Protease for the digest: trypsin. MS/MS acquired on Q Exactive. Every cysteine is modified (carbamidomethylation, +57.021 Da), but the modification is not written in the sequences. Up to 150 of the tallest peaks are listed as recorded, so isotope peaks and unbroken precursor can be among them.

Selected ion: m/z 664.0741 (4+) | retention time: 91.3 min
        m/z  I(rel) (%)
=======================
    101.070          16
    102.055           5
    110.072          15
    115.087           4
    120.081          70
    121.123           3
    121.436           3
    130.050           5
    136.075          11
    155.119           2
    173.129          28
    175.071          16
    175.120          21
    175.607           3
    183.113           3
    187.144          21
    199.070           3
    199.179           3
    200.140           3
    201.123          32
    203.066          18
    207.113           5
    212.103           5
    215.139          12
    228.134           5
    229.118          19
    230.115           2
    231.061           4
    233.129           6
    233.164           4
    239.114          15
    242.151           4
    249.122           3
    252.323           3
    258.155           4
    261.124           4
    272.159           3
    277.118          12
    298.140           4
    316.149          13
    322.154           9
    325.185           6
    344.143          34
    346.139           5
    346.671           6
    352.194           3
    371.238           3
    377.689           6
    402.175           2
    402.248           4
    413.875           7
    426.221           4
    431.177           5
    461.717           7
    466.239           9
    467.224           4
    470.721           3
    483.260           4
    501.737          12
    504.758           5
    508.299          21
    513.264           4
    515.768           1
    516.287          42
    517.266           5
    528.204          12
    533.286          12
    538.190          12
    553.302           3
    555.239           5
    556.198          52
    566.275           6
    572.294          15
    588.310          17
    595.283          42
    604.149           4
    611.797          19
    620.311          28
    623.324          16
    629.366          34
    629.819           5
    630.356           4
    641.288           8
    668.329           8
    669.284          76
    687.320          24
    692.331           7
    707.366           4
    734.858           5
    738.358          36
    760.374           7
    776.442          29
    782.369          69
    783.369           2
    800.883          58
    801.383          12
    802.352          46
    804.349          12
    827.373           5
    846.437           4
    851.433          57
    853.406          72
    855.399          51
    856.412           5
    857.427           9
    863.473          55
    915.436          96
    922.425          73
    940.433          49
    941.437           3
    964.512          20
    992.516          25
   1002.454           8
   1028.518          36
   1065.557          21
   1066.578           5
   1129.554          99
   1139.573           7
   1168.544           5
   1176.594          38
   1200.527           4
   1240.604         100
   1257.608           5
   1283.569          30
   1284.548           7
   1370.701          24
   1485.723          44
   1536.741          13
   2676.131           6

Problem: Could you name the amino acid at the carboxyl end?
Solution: Arginine [R].

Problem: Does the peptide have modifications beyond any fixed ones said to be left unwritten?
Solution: Yes - oxidation on M22.

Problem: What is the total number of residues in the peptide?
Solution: Peptide length = 23 residues.

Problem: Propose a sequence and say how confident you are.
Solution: DSDTHILASLDDIQTLLDDHIM(ox)R
Reliability: very strong

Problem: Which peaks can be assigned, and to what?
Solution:
m/z 175.120: y1
m/z 322.154: y2
m/z 572.294: y4
m/z 687.320: y5
m/z 802.352: y6
m/z 915.436: y7
m/z 1028.518: y8
m/z 1129.554: y9
m/z 1257.608: y10
m/z 1370.701: y11
m/z 1485.723: y12
m/z 800.883: y13++
m/z 857.427: y14++
m/z 203.066: b2
m/z 556.198: b5
m/z 669.284: b6
m/z 782.369: b7
m/z 853.406: b8
m/z 940.433: b9
m/z 470.721: b9++
m/z 1168.544: b11
m/z 1283.569: b12
m/z 258.155: y2-CH4SO
m/z 371.238: y3-CH4SO
m/z 508.299: y4-CH4SO
m/z 623.324: y5-CH4SO
m/z 851.433: y7-CH4SO
m/z 964.512: y8-CH4SO
m/z 1240.604: y10-NH3
m/z 620.311: y10-H2O++
m/z 734.858: y12-NH3++
m/z 538.190: b5-H2O
m/z 922.425: b9-H2O
m/z 461.717: b9-H2O++
m/z 175.071: a2
m/z 528.204: a5
m/z 641.288: a6
m/z 173.129: internal SL-CO
m/z 183.113: internal SL-H2O
m/z 187.144: internal TL-CO
m/z 201.123: internal SL
m/z 212.103: internal QT-H2O
m/z 215.139: internal TL
m/z 229.118: internal LD
m/z 230.115: internal QT
m/z 231.061: internal DD
m/z 233.129: internal IM(ox)-CO
m/z 239.114: internal TH
m/z 242.151: internal IQ
m/z 261.124: internal IM(ox)
m/z 272.159: internal LAS
m/z 298.140: internal SLD-H2O
m/z 316.149: internal SLD
m/z 344.143: internal LDD
m/z 352.194: internal THI
m/z 431.177: internal SLDD
m/z 467.224: internal DTHI
m/z 101.070: Q immonium
m/z 110.072: H immonium
m/z 783.369: b7 isotope
m/z 801.383: y13++ isotope
m/z 941.437: b9 isotope

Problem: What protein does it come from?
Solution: Dynein, axonemal, heavy chain 3, isoform D (Dnah3, Q9VZ77), residues 1251 to 1273.

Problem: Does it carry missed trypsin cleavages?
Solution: No missed cleavages.